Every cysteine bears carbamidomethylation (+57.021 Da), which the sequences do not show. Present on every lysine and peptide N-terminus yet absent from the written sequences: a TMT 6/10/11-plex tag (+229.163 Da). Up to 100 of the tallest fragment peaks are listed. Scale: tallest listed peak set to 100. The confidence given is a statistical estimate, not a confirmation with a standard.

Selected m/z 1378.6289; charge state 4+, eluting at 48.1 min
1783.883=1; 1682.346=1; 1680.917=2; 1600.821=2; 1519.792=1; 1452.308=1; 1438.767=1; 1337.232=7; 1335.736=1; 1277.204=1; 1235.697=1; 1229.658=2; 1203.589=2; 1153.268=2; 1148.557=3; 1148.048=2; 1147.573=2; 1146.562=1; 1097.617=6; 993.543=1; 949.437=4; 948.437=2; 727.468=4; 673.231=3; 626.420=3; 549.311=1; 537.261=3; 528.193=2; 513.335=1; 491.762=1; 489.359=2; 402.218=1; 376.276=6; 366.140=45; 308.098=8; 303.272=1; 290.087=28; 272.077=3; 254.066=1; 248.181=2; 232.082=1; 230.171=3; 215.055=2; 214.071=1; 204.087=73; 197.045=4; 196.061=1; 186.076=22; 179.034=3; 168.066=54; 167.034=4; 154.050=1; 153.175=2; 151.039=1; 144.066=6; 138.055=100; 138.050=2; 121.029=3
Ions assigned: 138.055 -> HexNAc fragment; 204.087 -> HexNAc; 168.066 -> HexNAc-2H2O; 366.140 -> HexHexNAc; 186.076 -> HexNAc-H2O; 1337.232 -> Y1(2+); 144.066 -> HexNAc fragment; 376.276 -> y1; 1097.617 -> y8; 727.468 -> y4; 230.171 -> whole tag; 626.420 -> y3; 528.193 -> Hex2HexNAc; 489.359 -> y2; 1680.917 -> y14; 1600.821 -> Y4(2+); 1235.697 -> Y0(2+); 1438.767 -> Y2(2+); 549.311 -> y8(2+); 1519.792 -> Y3(2+)
Sequence: VNLSFPSAQSLPASDTHLK plus an N-glycan near 3041 Da; its composition is open
Estimated confidence: 90%

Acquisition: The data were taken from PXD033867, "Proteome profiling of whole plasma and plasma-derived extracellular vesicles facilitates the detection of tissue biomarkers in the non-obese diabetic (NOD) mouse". The sample was obtained from Mus musculus. Experimental condition: strain: NOD; fraction: HiRIEF fraction 01. Proteins were subjected to digestion with trypsin. Peptides were fragmented with HCD and the spectra were recorded on Q Exactive HF.